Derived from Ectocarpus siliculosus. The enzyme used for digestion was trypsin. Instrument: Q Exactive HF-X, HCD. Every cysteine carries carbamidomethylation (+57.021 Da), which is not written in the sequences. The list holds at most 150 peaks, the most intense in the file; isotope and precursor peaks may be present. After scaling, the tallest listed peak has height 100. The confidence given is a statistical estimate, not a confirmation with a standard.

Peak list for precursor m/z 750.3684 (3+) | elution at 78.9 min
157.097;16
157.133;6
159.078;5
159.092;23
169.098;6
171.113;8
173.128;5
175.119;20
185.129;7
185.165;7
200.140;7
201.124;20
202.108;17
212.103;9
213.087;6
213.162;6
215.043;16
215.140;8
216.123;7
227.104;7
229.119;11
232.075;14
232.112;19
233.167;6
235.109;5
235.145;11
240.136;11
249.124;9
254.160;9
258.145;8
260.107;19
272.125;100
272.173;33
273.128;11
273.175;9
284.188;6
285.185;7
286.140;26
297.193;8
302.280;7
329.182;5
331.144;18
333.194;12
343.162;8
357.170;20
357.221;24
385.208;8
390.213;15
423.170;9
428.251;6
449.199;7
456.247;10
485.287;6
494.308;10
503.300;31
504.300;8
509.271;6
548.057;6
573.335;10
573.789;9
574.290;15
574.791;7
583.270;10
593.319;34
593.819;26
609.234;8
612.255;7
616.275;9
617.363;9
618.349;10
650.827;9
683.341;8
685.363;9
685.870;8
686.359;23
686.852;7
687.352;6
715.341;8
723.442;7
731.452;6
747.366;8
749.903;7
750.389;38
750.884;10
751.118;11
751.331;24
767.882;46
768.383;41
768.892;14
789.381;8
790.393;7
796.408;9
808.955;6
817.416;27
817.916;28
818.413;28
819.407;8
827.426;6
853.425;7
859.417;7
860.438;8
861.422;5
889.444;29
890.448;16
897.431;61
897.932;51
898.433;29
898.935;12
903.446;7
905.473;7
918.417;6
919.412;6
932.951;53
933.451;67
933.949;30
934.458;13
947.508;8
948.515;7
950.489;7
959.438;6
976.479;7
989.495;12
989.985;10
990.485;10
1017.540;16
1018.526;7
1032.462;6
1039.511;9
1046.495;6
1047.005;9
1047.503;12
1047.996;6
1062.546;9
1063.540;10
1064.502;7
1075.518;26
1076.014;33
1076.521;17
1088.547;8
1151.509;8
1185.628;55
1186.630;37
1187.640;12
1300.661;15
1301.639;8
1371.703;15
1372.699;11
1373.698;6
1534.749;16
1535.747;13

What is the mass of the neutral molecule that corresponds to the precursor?
2248.083 Da; that is (m/z − 1.00728) times 3.

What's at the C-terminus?
Lysine, i.e. K.

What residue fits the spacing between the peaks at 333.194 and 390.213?
Gap of 57.019 observed, consistent with residue mass 57.021 for glycine (G).

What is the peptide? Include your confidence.
VGDLACVYADPAKAAEDLGWK, high

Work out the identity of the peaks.
272.125 b3, 933.451 y17 2+ iso1, 897.431 y16 2+, 1185.628 y11, 932.951 y17 2+, 897.932 y16 2+ iso1, 767.882 y14 2+, 768.383 y14 2+ iso1, 1186.630 y11 iso1, 593.319 y11 2+, 1076.014 y20 2+ iso1, 503.300 y4, 933.949 y17 2+ iso2, 898.433 y16 2+ iso2, 889.444 y8, 817.916 y15 2+ iso1, 818.413 y15 2+ iso2, 817.416 y15 2+, 1075.518 y20 2+, 593.819 y11 2+ iso1, 286.140 GDL internal, 686.359 y13 2+, 159.092 immonium W, 201.124 DL-CO internal, 232.112 CV-CO internal, 260.107 CV internal, 331.144 ACV internal, 1076.521 y20 2+ iso2, 1534.749 y14, 1017.540 y9, 890.448 y8 iso1, 157.097 b2, 1300.661 y12, 1371.703 y13, 390.213 y3, 232.075 AC internal, 934.458 y17 2+ iso3, 1535.747 y14 iso1, 1047.503 y19 2+ iso1, 1187.640 y11 iso2, 898.935 y16 2+ iso3, 989.495 y18 2+, 333.194 y2, 273.128 b3 iso1, 1372.699 y13 iso1, 229.119 DL internal, 456.247 b5, 616.275 b6, 1047.005 y19 2+, 650.827 y12 2+, 423.170 CVY internal, 171.113 LG internal, 385.208 b4, 297.193 PAK internal, 747.366 y6, 504.300 y4 iso1, 715.341 b7, 185.129 LA internal, 200.140 AK internal, 1047.996 y19 2+ iso2, 157.133 LA-CO internal, 509.271 y9 2+, 428.251 a5, 485.287 y4-H2O, 169.098 PA internal, 213.087 DP internal, 1373.698 y13 iso2, 687.352 a7, 235.109 YA internal